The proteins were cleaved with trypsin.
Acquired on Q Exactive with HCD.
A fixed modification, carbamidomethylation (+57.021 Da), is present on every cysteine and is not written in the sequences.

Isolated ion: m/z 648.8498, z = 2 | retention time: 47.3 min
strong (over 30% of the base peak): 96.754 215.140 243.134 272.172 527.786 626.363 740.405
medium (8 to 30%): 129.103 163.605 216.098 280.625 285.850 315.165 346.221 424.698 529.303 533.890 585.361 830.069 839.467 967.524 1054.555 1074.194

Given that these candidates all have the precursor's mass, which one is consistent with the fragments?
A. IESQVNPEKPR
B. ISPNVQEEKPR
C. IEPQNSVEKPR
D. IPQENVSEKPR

Candidate A. Tally of matched b and y ions: 9 for A, 2 for B, 5 for C and 2 for D.

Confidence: 99%
Explained peaks: 272.172 -> y2, 529.303 -> y4, 626.363 -> y5, 740.405 -> y6, 839.467 -> y7, 967.524 -> y8, 1054.555 -> y9, 527.786 -> y9++, 243.134 -> b2, 215.140 -> a2, 216.098 -> internal SQ, 315.165 -> internal SQV